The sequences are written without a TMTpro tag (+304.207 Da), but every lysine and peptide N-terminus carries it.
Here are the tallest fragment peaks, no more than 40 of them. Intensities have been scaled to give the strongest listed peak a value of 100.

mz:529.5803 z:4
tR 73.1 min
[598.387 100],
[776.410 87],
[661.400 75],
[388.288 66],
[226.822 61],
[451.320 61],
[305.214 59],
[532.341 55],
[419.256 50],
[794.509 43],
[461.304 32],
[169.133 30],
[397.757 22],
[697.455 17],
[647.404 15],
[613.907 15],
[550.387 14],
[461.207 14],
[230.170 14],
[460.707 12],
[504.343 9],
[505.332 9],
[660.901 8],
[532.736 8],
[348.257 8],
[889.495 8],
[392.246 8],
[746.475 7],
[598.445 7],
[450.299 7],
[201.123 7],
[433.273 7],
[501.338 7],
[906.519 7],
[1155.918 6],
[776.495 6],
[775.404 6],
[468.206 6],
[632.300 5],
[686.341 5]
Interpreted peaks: 305.214 intact tag | 397.757 y4 2+ | 419.256 b1 | 451.320 y1 | 504.343 a2 | 532.341 b2 | 598.387 y2 | 613.907 y5 2+ | 661.400 b6 2+ | 697.455 y3 | 776.410 b4 | 776.495 y4-H2O | 794.509 y4 | 889.495 b5
Candidates:
  NIEDIKPVFK (prob. 99%)
Modified residues: only the fixed ones
Error: -0.0 ppm
Explained intensity: 62%
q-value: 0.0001
Species: Bdellovibrio bacteriovorus
Order taken from the database: E3-D4

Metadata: Biological source: Bdellovibrio bacteriovorus HD100. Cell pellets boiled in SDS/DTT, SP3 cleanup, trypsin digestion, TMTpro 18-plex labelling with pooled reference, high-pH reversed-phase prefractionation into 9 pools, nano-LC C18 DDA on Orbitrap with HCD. Protein digestion was performed with trypsin. For these measurements the instrument was Orbitrap Fusion Lumos.